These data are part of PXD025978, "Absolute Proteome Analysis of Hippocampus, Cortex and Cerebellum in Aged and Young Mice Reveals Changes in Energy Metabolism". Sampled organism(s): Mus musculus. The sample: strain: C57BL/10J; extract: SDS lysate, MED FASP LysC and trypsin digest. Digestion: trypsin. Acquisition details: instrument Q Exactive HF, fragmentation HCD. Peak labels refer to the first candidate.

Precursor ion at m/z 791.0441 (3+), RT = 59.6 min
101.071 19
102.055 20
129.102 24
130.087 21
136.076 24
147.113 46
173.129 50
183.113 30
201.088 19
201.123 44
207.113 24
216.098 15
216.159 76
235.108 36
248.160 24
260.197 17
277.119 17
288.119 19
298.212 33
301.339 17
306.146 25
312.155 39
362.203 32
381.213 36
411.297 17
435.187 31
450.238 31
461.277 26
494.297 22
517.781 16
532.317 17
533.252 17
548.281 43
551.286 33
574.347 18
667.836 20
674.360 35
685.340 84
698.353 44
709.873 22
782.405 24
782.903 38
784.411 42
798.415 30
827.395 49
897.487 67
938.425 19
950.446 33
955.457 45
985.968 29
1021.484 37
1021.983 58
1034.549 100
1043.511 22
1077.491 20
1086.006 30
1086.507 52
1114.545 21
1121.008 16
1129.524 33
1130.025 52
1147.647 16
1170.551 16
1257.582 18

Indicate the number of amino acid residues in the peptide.
The peptide is 23 residues long.

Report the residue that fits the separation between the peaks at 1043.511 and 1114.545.
Subtraction gives 71.034, which matches the residue mass of alanine (A) (71.037).

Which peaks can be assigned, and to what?
147.113 y1 +K, 260.197 y2 +L, 450.238 y4 +SC, 551.286 y5 +T, 698.353 y6 +F, 827.395 y7 +E, 955.457 y8 +Q, 1170.551 y10 +SQ, 1257.582 y11 +S, 950.446 y18++, 985.968 y19++ +A, 1021.484 y20++ +A, 1086.006 y21++ +E, 1129.524 y22++ +S, 201.123 b2 +LS, 1043.511 b11, 1114.545 b12 +A, 129.102 y1-H2O, 130.087 y1-NH3, 938.425 y8-NH3, 533.252 y9-H2O++, 1077.491 y21-NH3++, 1121.008 y22-NH3++, 183.113 b2-H2O, 312.155 b3-H2O, 173.129 a2, 288.119 internal SEA, 101.071 imm Q, 102.055 imm E, 1021.983 y20++ iso1, 1086.507 y21++ iso1, 1130.025 y22++ iso1

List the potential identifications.
LSEAAGRVGSDASSQQEFTSCLK
Est. probability: 99%
Competing matches: none close